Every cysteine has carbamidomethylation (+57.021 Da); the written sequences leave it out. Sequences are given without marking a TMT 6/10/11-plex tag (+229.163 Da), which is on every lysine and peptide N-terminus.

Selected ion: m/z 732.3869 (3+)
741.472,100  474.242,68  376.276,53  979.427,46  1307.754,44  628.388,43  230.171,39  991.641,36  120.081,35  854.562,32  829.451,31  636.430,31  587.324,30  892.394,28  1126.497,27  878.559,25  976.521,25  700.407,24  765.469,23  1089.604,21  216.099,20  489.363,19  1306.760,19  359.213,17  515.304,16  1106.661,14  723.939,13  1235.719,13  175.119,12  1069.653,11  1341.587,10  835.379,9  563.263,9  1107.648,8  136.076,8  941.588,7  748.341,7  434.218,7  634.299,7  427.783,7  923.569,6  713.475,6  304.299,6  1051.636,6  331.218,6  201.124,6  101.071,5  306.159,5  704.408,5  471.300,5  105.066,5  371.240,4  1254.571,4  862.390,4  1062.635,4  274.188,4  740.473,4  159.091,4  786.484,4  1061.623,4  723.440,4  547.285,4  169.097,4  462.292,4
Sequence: LGDLLISQFSGSNAEQMR [99%]
Modifications: only the fixed ones
Monoisotopic mass: 2194.1255 Da
Error: +6.1 ppm
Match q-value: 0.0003
Observed mass: 2194.139 Da
Stretches of unproven order: L1-D3
Peaks accounted for:
b5 741.472
y9 979.427
b4 628.388
cleaved tag 230.171
imm(F) 120.081
b6 854.562
y8 892.394
y10 1126.497
b3 515.304
y1 175.119
b8 1069.653
y12 1341.587
y7 835.379
y4 563.263
b7 941.588
y6 748.341
y3 434.218
y5 634.299
b7-H2O 923.569
a5 713.475
b8-H2O 1051.636
imm(Q) 101.071
y2 306.159
Another precursor seems to contribute: EDILEFIK, 2+, precursor 732.94. Ions: y1 376.276, b2 474.242, y2 489.363, b3 587.324, y3 636.430, b4 700.407, y4 765.469, b5 829.451, y5 878.559, b6 976.521, y6 991.641, b7 1089.604, y7 1106.661

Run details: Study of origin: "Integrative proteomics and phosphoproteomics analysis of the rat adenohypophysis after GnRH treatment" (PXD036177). Sampled organism(s): Rattus norvegicus. Conditions of this sample: material: adenohypophysis; multiplexed conditions: negative control and GnRH (gonadorelin) treated. Cleaved with trypsin. Mass spectrometer Q Exactive HF, fragmentation HCD.